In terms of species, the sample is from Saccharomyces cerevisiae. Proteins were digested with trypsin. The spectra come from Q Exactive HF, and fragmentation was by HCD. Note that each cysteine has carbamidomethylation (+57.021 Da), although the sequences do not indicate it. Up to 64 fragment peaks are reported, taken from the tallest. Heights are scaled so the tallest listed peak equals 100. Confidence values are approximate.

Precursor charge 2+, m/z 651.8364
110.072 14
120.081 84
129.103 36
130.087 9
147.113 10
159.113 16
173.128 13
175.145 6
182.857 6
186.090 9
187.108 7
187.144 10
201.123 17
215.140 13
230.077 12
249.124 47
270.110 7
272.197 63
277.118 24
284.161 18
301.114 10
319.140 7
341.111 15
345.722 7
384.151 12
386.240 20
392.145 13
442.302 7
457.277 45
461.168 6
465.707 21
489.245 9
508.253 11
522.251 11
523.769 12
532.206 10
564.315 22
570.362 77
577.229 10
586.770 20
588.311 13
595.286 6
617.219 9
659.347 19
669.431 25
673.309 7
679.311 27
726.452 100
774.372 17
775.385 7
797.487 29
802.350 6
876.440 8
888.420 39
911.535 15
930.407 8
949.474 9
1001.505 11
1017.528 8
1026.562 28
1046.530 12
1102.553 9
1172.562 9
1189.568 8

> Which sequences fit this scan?
ISTLNDAVEQGR (secure)

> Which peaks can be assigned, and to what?
a_2 (173.128), b_2 (201.123), b_3-H2O (284.161), y_4 (489.245), y_5 (588.311), y_11++ (595.286), y_6 (659.347), y_7 (774.372), y_8 (888.420), y_9 (1001.505), y_10 (1102.553), y_11-NH3 (1172.562), y_11 (1189.568)

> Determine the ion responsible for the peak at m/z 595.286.
m/z 595.286 is assigned as y_11++, that is, the last 11 residues (STLNDAVEQGR), charge 2+.

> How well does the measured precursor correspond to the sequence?
Error +0.5 ppm vs. calculated m/z 651.8360.

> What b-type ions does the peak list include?
b2.

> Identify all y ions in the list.
y4, y5, y6, y7, y8, y9, y10 and y11.